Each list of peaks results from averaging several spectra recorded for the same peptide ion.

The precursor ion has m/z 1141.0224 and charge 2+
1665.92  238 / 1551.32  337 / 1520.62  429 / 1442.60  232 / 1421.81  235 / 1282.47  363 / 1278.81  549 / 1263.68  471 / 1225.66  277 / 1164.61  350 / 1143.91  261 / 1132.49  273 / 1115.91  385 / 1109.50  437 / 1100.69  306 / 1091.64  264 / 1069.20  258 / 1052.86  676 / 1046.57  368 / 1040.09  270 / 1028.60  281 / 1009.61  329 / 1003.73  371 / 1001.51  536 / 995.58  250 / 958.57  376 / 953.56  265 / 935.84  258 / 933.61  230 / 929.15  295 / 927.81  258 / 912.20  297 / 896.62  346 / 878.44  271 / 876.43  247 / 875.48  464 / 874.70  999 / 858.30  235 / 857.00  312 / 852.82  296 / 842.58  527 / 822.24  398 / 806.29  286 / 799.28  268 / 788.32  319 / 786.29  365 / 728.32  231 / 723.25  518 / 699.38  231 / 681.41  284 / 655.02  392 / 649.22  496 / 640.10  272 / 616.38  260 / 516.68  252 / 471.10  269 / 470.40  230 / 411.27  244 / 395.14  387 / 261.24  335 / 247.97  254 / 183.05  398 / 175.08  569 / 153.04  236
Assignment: AGFEEPMLQNFGSSHDIM[Oxidation]VR (prob. 0.85)
Modifications: oxidation on M18
Calculated mass: 2280.0303 Da
Residues whose order the peaks leave open: A1-Q9, F11-S14, D16-V19
Assignments: y1+ +R = 175.08, y5+ = 649.22, y6+ +H = 786.29, y10+ = 1164.61, y11+ +N = 1278.81, y11++ = 640.10, a3+ = 247.97, y15++ or b16++ = 874.70, y17++ or b9+ = 1003.73

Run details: Organism of origin: Escherichia coli. Fragmentation: HCD. Expect fragment mass errors of up to 0.5 m/z.